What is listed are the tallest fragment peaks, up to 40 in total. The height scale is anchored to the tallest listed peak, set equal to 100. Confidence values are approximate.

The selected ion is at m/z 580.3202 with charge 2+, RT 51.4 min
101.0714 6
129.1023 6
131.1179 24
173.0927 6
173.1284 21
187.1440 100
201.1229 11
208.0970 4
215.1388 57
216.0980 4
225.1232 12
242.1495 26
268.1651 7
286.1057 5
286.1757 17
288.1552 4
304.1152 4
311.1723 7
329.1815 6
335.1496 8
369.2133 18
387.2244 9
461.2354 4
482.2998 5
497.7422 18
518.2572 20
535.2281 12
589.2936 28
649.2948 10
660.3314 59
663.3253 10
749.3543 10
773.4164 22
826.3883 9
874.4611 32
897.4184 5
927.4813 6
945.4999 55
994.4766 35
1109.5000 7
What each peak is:
* 461.2354 = y4
* 518.2572 = y5 +G
* 589.2936 = y6 +A
* 660.3314 = y7 +A
* 773.4164 = y8 +I
* 874.4611 = y9 +T
* 945.4999 = y10 +A
* 215.1388 = b2 +TL
* 286.1757 = b3 +A
* 387.2244 = b4 +T
* 129.1023 = y1-18
* 927.4813 = y10-18
* 268.1651 = b3-18
* 369.2133 = b4-18
* 482.2998 = b5-18
* 187.1440 = a2
* 173.0927 = internal AT
* 101.0714 = immonium Q
Best hit: TLATIAAGGQEK
Reliability: 99%
Error: +1.2 ppm
Observed mass: 1158.626 Da
Likely co-fragmented peptide: IQSISTDPAYKAEC[Carbamidomethyl]R/3 at m/z 580.29, with b2 242.1495, b3 329.1815, y2 335.1496, y4 535.2281, y5 663.3253, y6 826.3883, y7 897.4184, y8 994.4766, y9 1109.5000

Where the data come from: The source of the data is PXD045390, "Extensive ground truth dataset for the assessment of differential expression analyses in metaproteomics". Digestion enzyme: trypsin. Instrument used: Orbitrap Exploris 480. Fragmentation used: HCD.